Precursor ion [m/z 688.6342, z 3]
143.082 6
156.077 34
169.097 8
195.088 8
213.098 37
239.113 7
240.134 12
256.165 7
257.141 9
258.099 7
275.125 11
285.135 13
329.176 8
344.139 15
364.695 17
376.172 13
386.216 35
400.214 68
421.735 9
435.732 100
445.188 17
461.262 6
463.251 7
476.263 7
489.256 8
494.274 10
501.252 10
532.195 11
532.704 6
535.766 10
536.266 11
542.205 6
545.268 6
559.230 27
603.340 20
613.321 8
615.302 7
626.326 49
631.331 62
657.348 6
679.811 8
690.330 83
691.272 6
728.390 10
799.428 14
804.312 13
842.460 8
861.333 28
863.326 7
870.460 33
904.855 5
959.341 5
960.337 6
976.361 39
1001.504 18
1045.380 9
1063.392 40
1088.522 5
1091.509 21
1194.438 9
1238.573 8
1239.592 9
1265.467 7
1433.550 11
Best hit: AALTHHPAAMSN[Deamidated]GNMNTMGH, 99%
Elemental formula: C83H130N28O28S3
Calculated mass: 2062.8771 Da
Mass error: +1.8 ppm
Explained intensity: 72%
Cleavages seen: 16 of 19
Observed mass: 2062.881 Da
Order taken from the database: T4-H5, N14-M15
Identified fragments:
b(9)^2: 435.732
b(8)^2: 400.214
b(6): 631.331
y(10): 1063.392
y(9): 976.361
y(2): 213.098
y(1): 156.077
b(9): 870.460
y(8): 861.333
y(5): 559.230
a(6): 603.340
b(10): 1001.504
b(7)^2: 364.695
y(4): 445.188
y(3): 344.139
b(8): 799.428
int. THH: 376.172
y(7): 804.312
int. PAA: 240.134
y(10)^2: 532.195
b(11)-H2O^2 M+1: 536.266
int. HH: 275.125
y(14): 1433.550
b(7): 728.390
b(10)^2: 501.252
b(5): 494.274
b(11)-H2O^2: 535.766
y(11): 1194.438
y(10)-H2O: 1045.380
int. LTHH: 489.256
int. PA: 169.097
b(6)-H2O: 613.321
a(9): 842.460
y(2)-H2O: 195.088
y(12): 1265.467
b(3): 256.165
int. TH: 239.113
b(5)-H2O: 476.263
y(9)-NH3 M+1: 960.337
y(5)-NH3: 542.205
b(2): 143.082
b(11): 1088.522
y(9)-NH3: 959.341

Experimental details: The analysed material came from Homo sapiens. Fragmented using HCD.